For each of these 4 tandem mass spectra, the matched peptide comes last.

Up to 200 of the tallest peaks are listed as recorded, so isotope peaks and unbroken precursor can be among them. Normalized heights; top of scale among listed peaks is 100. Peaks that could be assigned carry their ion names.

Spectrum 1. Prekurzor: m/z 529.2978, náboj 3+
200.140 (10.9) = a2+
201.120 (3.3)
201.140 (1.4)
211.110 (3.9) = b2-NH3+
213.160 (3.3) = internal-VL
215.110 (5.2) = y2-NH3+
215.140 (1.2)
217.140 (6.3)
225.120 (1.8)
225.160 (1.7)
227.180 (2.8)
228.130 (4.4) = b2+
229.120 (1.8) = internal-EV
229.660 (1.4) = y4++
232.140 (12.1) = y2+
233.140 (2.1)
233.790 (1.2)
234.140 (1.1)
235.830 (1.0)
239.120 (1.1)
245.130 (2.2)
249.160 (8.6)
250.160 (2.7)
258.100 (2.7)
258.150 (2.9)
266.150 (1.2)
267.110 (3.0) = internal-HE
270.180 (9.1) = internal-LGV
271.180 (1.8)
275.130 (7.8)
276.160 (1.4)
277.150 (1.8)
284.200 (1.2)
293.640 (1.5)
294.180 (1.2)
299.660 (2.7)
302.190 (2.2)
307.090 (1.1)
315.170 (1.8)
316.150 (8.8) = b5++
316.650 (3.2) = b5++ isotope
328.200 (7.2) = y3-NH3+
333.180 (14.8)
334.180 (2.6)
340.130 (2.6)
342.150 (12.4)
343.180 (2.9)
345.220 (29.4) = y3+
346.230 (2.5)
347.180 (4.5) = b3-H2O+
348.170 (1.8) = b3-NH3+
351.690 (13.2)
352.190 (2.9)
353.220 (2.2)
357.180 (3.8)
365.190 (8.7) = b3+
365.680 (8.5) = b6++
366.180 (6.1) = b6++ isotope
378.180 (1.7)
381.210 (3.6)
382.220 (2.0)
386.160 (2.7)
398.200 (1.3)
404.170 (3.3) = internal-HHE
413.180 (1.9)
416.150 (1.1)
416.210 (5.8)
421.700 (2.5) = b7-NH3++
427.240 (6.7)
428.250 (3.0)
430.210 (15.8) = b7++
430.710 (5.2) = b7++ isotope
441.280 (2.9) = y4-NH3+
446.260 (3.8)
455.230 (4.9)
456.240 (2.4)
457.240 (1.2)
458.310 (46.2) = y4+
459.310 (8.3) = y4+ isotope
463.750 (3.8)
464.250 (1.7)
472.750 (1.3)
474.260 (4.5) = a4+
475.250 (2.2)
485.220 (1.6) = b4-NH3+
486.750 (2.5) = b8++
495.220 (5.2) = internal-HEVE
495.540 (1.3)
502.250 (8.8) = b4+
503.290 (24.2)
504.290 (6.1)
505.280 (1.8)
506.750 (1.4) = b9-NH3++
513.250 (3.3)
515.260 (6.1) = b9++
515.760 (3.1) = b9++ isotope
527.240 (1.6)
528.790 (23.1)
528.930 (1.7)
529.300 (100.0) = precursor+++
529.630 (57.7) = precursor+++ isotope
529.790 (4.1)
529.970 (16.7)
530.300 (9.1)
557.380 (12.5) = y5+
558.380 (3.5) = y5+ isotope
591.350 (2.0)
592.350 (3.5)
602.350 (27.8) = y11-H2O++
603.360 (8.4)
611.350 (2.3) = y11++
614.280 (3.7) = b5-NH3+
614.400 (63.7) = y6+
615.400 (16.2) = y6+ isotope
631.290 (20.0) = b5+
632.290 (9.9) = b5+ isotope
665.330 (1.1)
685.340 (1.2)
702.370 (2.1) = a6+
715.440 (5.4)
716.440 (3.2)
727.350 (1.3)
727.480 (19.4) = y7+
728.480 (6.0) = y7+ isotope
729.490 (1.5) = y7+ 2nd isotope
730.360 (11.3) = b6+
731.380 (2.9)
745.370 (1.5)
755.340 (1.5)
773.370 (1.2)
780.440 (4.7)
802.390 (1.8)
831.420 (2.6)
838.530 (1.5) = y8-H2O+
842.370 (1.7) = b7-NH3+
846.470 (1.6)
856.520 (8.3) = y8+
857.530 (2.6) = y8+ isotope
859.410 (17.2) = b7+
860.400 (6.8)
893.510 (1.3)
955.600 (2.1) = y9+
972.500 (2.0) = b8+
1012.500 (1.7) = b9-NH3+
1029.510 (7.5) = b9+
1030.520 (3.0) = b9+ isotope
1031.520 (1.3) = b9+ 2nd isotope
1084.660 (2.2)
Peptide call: NLHHEVELGVLLGR
Estimated confidence: near certain, 99%
Mass error: -1.3 ppm | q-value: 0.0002 | Order not fixed by the main ion series: N1-L2, G13-R14

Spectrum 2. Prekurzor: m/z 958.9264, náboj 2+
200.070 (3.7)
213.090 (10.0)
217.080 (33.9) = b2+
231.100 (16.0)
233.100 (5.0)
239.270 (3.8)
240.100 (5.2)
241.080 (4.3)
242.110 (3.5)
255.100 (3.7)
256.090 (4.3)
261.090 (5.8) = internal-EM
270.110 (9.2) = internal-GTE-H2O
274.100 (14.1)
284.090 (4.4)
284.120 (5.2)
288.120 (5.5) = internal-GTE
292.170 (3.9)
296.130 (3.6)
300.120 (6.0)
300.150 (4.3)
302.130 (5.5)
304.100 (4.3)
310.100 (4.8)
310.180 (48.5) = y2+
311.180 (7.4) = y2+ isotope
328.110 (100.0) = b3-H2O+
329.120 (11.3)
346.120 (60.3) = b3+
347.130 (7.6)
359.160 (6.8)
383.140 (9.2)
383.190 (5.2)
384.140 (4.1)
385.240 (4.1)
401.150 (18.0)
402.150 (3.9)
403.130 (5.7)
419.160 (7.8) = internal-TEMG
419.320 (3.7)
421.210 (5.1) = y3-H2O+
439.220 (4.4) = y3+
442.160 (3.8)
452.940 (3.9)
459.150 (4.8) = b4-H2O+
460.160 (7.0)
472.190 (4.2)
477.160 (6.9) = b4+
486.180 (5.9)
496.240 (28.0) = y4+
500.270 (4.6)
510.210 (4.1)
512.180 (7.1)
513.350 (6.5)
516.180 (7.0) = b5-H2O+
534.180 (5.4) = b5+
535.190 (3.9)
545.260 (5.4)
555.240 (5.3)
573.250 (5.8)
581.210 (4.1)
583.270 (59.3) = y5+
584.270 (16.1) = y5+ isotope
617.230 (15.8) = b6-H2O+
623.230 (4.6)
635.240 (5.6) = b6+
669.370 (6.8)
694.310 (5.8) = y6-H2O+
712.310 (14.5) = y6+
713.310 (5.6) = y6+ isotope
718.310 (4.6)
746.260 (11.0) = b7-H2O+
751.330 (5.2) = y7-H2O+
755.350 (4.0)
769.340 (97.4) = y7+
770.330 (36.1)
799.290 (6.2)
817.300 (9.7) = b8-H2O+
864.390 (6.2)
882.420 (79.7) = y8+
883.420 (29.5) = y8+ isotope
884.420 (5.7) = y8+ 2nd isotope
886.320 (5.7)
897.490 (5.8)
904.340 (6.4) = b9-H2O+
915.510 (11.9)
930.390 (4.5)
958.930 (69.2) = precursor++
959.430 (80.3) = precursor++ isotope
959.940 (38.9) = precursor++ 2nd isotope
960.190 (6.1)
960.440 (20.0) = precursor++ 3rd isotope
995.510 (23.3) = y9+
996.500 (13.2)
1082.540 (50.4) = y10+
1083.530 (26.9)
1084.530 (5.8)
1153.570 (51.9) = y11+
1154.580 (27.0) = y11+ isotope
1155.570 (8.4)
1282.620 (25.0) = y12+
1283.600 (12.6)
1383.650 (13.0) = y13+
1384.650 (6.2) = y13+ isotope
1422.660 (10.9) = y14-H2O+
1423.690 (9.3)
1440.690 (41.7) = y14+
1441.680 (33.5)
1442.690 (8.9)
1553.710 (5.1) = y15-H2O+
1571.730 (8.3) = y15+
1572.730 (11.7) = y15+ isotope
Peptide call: DTEMGTEASILGESGEYK
Estimated confidence: near certain, 99%
Mass error: +1.3 ppm | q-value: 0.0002 | Order not fixed by the main ion series: D1-T2, Y17-K18

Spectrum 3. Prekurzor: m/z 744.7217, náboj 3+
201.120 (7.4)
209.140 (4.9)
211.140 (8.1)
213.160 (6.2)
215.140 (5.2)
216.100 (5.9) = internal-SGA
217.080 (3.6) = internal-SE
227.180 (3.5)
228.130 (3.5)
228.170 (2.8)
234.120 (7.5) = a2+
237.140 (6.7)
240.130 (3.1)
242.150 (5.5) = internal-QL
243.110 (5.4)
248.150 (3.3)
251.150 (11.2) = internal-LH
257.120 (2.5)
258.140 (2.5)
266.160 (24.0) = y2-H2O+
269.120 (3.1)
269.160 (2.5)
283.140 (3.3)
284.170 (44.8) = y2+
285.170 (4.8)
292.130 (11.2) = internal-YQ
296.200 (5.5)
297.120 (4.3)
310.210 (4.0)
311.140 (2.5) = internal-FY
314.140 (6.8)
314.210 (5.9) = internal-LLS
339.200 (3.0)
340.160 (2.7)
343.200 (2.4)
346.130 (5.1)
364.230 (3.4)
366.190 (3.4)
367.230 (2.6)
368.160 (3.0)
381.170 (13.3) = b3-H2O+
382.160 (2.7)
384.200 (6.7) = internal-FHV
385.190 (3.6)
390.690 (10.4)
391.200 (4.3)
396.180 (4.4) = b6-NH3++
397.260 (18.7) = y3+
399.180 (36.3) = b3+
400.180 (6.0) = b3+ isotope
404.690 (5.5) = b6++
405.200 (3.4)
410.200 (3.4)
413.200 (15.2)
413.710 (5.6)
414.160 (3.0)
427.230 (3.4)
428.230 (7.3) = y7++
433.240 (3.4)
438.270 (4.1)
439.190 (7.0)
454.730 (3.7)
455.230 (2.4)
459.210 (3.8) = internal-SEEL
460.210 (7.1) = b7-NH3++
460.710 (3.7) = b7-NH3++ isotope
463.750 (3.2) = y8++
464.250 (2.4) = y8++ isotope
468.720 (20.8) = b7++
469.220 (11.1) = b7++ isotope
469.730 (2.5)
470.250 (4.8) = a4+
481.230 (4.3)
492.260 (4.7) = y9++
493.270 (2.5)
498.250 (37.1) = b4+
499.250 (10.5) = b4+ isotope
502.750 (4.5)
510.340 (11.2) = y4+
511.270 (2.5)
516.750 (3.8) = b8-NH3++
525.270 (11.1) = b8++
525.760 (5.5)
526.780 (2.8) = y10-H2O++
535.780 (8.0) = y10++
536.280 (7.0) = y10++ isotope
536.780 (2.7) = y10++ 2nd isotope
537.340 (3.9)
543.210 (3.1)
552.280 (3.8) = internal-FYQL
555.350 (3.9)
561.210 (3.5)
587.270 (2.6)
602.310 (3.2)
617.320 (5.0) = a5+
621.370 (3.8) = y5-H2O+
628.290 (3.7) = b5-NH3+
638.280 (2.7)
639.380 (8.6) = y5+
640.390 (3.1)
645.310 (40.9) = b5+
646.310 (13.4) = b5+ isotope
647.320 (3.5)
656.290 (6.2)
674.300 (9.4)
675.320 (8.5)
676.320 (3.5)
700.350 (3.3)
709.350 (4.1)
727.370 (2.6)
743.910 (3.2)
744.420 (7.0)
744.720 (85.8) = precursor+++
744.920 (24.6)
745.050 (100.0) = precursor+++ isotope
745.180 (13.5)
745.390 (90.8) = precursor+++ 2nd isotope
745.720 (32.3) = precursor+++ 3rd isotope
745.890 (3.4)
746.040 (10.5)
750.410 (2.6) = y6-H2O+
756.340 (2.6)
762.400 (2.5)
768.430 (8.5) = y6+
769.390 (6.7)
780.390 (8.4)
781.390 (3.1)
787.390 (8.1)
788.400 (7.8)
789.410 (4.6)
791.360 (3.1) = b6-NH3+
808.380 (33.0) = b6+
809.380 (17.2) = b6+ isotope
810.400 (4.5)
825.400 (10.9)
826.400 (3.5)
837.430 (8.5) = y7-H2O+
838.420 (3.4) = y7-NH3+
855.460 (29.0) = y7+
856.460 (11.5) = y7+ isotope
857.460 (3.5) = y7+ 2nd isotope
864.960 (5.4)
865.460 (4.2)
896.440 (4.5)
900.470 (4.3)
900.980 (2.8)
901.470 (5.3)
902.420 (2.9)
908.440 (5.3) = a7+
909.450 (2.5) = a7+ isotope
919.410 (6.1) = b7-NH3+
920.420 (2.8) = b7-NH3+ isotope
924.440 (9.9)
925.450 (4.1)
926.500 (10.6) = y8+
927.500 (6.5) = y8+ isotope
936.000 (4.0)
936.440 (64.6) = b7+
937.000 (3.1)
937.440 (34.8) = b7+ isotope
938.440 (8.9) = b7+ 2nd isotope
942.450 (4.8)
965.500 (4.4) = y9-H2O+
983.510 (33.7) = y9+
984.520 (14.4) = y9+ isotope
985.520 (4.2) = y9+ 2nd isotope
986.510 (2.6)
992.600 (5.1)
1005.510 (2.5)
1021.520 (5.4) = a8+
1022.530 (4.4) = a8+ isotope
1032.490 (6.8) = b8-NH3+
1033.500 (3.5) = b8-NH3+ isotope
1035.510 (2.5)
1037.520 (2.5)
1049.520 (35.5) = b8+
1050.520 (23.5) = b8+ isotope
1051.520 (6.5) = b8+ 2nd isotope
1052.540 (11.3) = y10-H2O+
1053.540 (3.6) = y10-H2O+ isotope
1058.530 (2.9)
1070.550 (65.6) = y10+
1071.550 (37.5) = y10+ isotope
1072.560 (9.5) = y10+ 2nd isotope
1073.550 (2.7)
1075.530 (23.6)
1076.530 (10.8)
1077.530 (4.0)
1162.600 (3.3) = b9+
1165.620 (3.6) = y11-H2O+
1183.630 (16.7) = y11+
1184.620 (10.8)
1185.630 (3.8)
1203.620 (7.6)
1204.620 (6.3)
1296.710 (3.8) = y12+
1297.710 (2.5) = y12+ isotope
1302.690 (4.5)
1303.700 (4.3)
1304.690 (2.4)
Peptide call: NFHVFYQLLSGASEELLHK
Estimated confidence: near certain, 99%
Mass error: +2.6 ppm | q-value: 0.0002 | Order not fixed by the main ion series: N1-H3, H18-K19

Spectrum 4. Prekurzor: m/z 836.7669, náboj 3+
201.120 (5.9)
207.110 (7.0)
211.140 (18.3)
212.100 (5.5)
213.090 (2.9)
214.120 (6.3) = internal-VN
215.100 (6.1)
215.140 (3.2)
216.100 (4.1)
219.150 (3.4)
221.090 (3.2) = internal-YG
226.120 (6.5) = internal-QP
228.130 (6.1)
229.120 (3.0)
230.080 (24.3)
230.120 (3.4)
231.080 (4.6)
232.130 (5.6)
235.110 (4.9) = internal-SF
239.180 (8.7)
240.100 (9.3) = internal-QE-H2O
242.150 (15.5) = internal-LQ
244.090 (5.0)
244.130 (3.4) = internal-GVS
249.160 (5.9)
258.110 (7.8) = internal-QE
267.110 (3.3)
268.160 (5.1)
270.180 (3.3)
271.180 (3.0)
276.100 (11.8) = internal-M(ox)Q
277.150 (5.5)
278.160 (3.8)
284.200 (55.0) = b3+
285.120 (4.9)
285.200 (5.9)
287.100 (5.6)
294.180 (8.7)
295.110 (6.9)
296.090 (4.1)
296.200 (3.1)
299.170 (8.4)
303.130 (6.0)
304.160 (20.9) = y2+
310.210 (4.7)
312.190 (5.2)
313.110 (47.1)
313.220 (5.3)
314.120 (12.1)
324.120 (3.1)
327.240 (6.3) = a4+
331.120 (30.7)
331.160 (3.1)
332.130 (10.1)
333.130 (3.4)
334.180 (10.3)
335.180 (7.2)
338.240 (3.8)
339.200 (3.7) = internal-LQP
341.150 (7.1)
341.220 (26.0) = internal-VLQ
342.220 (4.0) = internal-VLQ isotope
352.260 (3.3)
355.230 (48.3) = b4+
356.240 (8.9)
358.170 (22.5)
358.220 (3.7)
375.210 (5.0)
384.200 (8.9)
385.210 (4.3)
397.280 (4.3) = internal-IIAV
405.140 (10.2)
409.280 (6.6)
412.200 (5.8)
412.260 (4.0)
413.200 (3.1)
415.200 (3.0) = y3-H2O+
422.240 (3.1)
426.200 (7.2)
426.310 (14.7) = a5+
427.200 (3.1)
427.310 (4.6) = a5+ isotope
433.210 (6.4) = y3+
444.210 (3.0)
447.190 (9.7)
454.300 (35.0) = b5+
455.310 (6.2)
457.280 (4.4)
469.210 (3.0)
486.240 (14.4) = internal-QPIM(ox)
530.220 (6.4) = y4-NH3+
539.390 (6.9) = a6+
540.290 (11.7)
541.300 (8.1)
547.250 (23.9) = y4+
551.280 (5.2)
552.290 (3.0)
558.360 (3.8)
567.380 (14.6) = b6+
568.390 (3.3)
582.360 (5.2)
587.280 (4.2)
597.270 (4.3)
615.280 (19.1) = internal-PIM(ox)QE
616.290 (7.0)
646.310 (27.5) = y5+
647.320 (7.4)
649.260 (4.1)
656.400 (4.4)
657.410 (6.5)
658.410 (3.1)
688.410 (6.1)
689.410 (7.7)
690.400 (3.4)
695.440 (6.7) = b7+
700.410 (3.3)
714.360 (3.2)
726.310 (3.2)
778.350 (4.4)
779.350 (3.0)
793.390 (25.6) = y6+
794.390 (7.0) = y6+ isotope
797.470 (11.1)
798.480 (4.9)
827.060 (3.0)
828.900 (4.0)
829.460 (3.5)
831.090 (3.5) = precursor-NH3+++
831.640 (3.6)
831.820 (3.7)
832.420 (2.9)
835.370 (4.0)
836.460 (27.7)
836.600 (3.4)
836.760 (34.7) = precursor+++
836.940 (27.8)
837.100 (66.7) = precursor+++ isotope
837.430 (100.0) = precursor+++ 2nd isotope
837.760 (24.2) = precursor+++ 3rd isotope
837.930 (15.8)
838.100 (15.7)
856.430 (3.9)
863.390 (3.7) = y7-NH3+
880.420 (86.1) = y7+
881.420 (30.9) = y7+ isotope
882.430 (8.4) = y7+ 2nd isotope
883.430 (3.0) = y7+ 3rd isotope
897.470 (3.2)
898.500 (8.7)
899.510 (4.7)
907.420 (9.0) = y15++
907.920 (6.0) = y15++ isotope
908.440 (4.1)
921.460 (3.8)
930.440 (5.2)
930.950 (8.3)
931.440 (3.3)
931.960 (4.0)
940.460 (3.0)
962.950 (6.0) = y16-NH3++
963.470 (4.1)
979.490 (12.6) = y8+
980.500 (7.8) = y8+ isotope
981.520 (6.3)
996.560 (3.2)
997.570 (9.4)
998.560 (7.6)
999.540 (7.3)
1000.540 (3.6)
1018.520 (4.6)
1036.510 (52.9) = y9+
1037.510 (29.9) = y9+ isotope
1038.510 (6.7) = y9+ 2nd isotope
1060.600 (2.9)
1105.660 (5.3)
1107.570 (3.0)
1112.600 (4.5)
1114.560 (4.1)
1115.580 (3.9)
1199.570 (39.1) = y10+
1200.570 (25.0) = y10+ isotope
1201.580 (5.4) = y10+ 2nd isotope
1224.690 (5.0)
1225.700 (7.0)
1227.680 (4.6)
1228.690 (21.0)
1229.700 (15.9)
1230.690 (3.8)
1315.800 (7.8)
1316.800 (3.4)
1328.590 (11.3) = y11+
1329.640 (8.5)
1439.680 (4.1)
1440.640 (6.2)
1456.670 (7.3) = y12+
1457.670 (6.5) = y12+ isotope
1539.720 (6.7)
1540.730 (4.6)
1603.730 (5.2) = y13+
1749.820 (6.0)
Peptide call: GIIAVLQPIM(ox)QEYGVSFVNEER
Estimated confidence: near certain, 99%
Mass error: +2.3 ppm | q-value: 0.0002 | Order not fixed by the main ion series: G1-I3, P8-I9, E21-R22

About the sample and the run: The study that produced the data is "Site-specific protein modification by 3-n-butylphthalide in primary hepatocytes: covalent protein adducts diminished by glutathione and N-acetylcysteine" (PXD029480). The sample was prepared from Rattus norvegicus. The study compares the hepatotoxicity of 3-n-butylphthalide and its major metabolites in primary human and rat hepatocytes, and maps covalent protein adducts formed by the reactive metabolite 3-OH-NBP. It also tests whether glutathione or N-acetylcysteine reduces these adducts. The single deposited run appears to be a control sample from rat hepatocytes. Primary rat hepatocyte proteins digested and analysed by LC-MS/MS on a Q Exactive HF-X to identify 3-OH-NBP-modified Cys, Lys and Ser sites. The peptides result from digestion with trypsin. Instrument used: Q Exactive HF-X.